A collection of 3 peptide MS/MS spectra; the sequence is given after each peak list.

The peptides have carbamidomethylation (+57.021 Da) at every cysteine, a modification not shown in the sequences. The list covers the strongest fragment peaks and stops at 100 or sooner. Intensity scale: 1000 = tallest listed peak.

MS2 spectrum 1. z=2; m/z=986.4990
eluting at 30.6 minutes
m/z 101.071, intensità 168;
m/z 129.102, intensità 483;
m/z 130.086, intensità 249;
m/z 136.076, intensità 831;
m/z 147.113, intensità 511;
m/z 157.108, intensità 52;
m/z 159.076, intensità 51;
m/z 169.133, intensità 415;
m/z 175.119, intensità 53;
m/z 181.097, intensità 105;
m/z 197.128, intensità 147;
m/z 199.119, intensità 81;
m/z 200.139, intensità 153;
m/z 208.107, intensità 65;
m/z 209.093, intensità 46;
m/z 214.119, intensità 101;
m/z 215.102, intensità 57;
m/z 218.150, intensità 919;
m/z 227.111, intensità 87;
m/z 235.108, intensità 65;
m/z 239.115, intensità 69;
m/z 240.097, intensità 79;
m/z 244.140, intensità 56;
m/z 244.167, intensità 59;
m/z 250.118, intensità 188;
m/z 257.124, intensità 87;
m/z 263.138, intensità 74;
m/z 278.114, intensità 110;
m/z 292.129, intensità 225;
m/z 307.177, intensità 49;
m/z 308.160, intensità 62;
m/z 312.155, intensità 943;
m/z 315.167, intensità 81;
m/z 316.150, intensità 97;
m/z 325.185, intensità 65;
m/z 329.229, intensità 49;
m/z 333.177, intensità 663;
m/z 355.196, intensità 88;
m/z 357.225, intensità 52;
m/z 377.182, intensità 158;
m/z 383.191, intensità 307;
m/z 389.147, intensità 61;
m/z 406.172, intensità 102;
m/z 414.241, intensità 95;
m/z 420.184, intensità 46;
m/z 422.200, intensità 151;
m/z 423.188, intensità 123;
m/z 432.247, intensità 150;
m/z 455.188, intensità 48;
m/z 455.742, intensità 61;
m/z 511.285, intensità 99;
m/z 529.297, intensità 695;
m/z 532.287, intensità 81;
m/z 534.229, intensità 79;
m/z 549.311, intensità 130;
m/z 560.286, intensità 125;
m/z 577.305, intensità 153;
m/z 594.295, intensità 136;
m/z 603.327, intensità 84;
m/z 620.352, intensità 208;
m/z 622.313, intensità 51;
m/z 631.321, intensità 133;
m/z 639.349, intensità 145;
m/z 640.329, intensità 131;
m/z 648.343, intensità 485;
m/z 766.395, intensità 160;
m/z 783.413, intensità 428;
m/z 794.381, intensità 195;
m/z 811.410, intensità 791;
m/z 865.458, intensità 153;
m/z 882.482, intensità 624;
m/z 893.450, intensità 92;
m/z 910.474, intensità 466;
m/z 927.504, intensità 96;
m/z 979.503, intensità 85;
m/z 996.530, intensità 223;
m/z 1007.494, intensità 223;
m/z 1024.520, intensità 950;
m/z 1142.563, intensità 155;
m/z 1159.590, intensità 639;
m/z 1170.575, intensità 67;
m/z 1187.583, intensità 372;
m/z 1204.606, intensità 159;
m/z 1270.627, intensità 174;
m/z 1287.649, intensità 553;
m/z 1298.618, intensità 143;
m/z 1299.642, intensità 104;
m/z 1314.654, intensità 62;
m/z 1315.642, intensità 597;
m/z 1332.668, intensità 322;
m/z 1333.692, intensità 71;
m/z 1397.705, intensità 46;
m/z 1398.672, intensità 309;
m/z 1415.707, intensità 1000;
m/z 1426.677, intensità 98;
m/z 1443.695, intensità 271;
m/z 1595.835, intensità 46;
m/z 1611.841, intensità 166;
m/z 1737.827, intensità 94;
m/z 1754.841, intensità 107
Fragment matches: 147.11 (y1), 218.15 (y2), 333.18 (y3), 432.25 (y4), 529.30 (y5), 244.14 (b2), 357.23 (b3), 414.24 (b4), 577.31 (b5), 648.34 (b6), 811.41 (b7), 910.47 (b8), 455.74 (b8^2), 1024.52 (b9), 1187.58 (b10), 594.30 (b10^2), 1315.64 (b11), 1443.70 (b12), 1754.84 (b15), 129.10 (y1-18), 130.09 (y1-17), 200.14 (y2-18), 315.17 (y3-18), 316.15 (y3-17), 511.29 (y5-18), 639.35 (y6-18), 640.33 (y6-17), 227.11 (b2-17), 560.29 (b5-17), 631.32 (b6-17), 794.38 (b7-17), 893.45 (b8-17), 1007.49 (b9-17), 1298.62 (b11-17), 1426.68 (b12-17), 1737.83 (b15-17), 329.23 (a3), 549.31 (a5), 620.35 (a6), 783.41 (a7), 882.48 (a8), 996.53 (a9), 1159.59 (a10), 1287.65 (a11), 1415.71 (a12), 169.13 (int(PV-28)), 197.13 (int(PV)), 214.12 (int(VN)), 215.10 (int(VD)), 235.11 (int(YA)), 250.12 (int(NY-28)), 257.12 (int(QQ)), 263.14 (int(YV)), 278.11 (int(NY)), 292.13 (int(YQ)), 312.16 (int(PVD)), 325.19 (int(QPV)), 377.18 (int(YVN)), 383.19 (int(PVDA)), 406.17 (int(NYQ)), 420.18 (int(YQQ)), 534.23 (int(NYQQ)), 101.07 (Imm-Q), 136.08 (Imm-Y)
Top hit: RSLGYAYVNYQQPVDAK
Assignment confidence: confident
Close rivals: none close
Molecular formula: C89H134N24O27 | Calculated mass: 1970.9850 Da | Mass error: -0.8 ppm | Share of listed intensity explained: 83% | Order taken from the database: R1-S2

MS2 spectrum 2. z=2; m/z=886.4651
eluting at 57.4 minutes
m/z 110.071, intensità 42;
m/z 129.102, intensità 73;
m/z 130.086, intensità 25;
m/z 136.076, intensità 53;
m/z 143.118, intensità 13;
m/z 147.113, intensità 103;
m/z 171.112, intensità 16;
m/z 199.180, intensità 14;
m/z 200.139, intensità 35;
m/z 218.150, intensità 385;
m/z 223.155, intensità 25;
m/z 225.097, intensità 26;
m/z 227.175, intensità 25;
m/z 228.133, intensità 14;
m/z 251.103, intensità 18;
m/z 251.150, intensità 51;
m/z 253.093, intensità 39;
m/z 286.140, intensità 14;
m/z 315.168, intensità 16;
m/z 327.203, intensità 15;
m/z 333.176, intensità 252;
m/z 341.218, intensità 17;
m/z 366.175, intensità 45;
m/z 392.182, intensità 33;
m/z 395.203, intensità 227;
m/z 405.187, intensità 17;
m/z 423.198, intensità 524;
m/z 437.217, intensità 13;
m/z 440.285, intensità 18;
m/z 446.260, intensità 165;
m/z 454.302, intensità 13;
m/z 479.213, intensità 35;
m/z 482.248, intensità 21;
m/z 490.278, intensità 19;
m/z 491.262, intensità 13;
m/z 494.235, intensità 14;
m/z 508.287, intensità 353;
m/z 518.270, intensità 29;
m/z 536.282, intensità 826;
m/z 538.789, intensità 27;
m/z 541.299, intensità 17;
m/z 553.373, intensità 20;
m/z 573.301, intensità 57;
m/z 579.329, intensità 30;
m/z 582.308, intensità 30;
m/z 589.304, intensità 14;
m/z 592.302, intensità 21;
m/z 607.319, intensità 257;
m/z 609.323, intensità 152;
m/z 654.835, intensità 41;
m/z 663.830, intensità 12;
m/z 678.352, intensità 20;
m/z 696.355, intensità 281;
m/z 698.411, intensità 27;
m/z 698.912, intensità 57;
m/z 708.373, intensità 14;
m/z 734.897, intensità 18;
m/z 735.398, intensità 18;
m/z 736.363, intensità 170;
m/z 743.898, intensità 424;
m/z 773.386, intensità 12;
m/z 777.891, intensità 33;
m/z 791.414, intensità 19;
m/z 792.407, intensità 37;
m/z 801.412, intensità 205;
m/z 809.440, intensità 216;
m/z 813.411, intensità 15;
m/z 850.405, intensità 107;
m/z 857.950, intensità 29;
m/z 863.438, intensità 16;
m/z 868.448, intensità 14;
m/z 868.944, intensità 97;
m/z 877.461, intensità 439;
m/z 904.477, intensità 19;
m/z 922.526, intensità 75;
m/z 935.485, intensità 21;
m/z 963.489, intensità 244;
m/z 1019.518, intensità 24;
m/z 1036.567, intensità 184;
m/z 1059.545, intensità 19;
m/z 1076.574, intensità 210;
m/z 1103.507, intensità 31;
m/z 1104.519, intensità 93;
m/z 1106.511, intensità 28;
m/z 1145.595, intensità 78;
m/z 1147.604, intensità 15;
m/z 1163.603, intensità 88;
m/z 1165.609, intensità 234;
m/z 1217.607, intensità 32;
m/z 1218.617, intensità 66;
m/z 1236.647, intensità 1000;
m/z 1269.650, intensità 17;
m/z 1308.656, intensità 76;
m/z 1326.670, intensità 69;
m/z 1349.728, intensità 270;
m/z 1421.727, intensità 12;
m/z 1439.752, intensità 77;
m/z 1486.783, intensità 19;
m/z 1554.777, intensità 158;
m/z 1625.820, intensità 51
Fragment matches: 147.11 (y1), 218.15 (y2), 333.18 (y3), 446.26 (y4), 609.32 (y5), 696.36 (y6), 809.44 (y7), 922.53 (y8), 1036.57 (y9), 1165.61 (y10), 1236.65 (y11), 1349.73 (y12), 1486.78 (y13), 743.90 (y13^2), 801.41 (y14^2), 857.95 (y15^2), 171.11 (b2), 286.14 (b3), 423.20 (b4), 536.28 (b5), 607.32 (b6), 736.36 (b7), 850.41 (b8), 963.49 (b9), 482.25 (b9^2), 1076.57 (b10), 538.79 (b10^2), 1163.60 (b11), 582.31 (b11^2), 1326.67 (b12), 1439.75 (b13), 1554.78 (b14), 777.89 (b14^2), 1625.82 (b15), 813.41 (b15^2), 129.10 (y1-18), 130.09 (y1-17), 200.14 (y2-18), 315.17 (y3-18), 592.30 (y5-17), 792.41 (y7-17), 1147.60 (y10-18), 734.90 (y13-18^2), 405.19 (b4-18), 518.27 (b5-18), 589.30 (b6-18), 1059.55 (b10-17), 1145.60 (b11-18), 573.30 (b11-18^2), 1308.66 (b12-18), 654.84 (b12-18^2), 143.12 (a2), 395.20 (a4), 508.29 (a5), 579.33 (a6), 877.46 (p-18^2), 199.18 (int(IL-28)), 223.16 (int(HI-28)), 225.10 (int(DH-28)), 227.18 (int(IL)), 228.13 (int(NI)), 251.10 (int(SY)), 251.15 (int(HI)), 253.09 (int(DH)), 341.22 (int(NIL)), 366.18 (int(LDH)), 392.18 (int(YLD)), 437.22 (int(DHIA)), 479.21 (int(SYLD)), 110.07 (Imm-H), 136.08 (Imm-Y), 735.40 (y13-18^2+i)
Top hit: GLDHIAENILSYLDAK
Assignment confidence: confident
Close rivals: none close
Molecular formula: C79H126N20O26 | Calculated mass: 1770.9152 Da | Mass error: +0.2 ppm | Share of listed intensity explained: 92% | Order taken from the database: none

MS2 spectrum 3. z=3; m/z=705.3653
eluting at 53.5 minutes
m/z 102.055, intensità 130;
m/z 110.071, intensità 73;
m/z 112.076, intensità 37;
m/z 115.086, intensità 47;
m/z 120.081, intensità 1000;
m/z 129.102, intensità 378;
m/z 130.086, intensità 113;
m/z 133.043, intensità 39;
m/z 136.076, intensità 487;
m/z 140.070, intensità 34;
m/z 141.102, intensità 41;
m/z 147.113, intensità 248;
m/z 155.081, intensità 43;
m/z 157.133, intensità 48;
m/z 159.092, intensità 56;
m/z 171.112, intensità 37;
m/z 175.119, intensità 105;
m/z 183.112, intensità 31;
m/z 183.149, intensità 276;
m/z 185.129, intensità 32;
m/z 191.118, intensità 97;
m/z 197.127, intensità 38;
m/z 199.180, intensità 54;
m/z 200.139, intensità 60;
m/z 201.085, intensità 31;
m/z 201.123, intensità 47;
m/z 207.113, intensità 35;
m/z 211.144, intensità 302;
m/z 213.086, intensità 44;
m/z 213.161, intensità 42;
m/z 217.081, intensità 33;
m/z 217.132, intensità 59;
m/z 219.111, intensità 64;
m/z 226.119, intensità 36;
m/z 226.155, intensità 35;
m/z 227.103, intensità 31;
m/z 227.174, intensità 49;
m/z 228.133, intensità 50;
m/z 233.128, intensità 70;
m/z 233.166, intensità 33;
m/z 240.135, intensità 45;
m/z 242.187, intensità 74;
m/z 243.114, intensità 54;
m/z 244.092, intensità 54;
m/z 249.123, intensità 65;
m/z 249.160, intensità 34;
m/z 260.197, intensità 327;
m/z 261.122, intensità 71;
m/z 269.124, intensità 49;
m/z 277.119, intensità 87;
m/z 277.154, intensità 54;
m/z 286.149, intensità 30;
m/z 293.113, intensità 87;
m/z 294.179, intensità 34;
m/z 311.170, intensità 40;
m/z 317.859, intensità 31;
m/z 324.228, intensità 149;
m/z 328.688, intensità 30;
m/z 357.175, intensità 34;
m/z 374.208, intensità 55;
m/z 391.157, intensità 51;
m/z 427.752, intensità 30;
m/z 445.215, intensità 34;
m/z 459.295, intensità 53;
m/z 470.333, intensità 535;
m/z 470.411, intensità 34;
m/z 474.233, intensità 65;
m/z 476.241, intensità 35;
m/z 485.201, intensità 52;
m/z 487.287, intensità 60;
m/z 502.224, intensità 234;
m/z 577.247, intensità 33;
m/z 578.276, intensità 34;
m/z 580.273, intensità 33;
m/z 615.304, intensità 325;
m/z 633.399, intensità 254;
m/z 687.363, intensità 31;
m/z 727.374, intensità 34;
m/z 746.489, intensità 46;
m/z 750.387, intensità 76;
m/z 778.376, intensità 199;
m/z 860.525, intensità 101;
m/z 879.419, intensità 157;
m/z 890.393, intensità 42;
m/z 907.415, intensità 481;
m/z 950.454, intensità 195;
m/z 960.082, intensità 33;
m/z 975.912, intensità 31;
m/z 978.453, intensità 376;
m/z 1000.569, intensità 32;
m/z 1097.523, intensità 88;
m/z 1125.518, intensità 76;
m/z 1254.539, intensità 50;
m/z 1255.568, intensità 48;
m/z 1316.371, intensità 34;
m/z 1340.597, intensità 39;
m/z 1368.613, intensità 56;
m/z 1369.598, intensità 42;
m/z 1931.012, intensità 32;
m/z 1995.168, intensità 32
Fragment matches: 147.11 (y1), 260.20 (y2), 470.33 (y4), 633.40 (y5), 746.49 (y6), 860.53 (y7), 750.39 (y12^2), 286.15 (b2), 502.22 (b4), 615.30 (b5), 778.38 (b6), 907.42 (b7), 978.45 (b8), 1125.52 (b9), 1254.54 (b10), 1368.61 (b11), 129.10 (y1-18), 130.09 (y1-17), 242.19 (y2-18), 269.12 (b2-17), 485.20 (b4-17), 890.39 (b7-17), 445.22 (b7-18^2), 102.06 (a1), 474.23 (a4), 879.42 (a7), 950.45 (a8), 1097.52 (a9), 183.15 (int(PI-28)), 191.12 (int(AF-28)), 199.18 (int(IL-28)), 200.14 (int(NI-28)), 201.09 (int(EA)), 211.14 (int(PI)), 217.08 (int(SE)), 219.11 (int(AF)), 227.17 (int(IL)), 228.13 (int(NI)), 233.13 (int(YP-28)), 244.09 (int(EN)), 249.12 (int(FE-28)), 249.16 (int(IY-28)), 261.12 (int(YP)), 277.12 (int(FE)), 277.15 (int(IY)), 293.11 (int(YE)), 324.23 (int(PIL)), 357.18 (int(ENI)), 374.21 (int(IYP)), 120.08 (Imm-F), 136.08 (Imm-Y)
Top hit: ERSEIYEAFENIYPILK
Assignment confidence: confident
Close rivals: none close
Molecular formula: C98H148N22O30 | Calculated mass: 2113.0732 Da | Mass error: +0.4 ppm | Share of listed intensity explained: 80% | Order taken from the database: E1-R2, S3-E4, P14-I15

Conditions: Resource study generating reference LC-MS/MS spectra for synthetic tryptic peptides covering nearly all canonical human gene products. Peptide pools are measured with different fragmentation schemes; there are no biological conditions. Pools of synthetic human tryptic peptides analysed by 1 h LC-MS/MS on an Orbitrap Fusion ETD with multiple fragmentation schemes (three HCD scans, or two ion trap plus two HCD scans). Ions fragmented via HCD. These are synthetic peptides, not a digest.